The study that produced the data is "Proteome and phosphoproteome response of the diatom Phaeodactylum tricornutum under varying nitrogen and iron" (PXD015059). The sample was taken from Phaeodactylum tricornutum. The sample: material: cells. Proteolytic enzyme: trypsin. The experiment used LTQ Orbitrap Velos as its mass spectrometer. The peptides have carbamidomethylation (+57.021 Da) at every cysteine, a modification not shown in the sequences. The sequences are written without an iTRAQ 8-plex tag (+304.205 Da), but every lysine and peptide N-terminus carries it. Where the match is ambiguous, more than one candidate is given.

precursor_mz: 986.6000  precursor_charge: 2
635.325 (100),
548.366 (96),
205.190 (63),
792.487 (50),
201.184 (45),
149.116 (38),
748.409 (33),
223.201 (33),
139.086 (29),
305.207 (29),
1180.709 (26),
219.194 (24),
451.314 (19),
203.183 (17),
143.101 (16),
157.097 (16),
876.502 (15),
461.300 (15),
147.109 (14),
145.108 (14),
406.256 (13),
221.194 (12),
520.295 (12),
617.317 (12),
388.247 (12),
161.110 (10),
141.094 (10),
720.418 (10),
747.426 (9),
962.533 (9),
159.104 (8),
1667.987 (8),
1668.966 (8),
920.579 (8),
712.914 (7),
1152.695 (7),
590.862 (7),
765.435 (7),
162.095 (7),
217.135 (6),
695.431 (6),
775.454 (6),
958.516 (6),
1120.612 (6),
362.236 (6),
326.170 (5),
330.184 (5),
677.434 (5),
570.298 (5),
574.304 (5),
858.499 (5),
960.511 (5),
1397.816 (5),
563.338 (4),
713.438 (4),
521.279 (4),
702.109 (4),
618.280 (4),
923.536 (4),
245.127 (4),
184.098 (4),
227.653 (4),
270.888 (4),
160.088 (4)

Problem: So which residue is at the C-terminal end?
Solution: Lysine, i.e. K.

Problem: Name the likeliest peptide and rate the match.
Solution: TNDIKPFPK (prob. 99%)

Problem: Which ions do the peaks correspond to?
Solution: 406.256 [b1], 451.314 [y1], 520.295 [b2], 548.366 [y2], 590.862 [b5^2+], 617.317 [b3-H2O], 635.325 [b3], 695.431 [y3], 712.914 [b7^2+], 720.418 [a4], 748.409 [b4], 775.454 [y4-NH3], 792.487 [y4], 1180.709 [b5]

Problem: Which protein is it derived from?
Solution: Photosystem II Psb31 protein domain-containing protein (PTTT1_LOCUS8987, A0A8J9SXJ5), residues 124 to 132.

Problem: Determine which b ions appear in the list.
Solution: b1, b2, b3, b4, b5 and b7.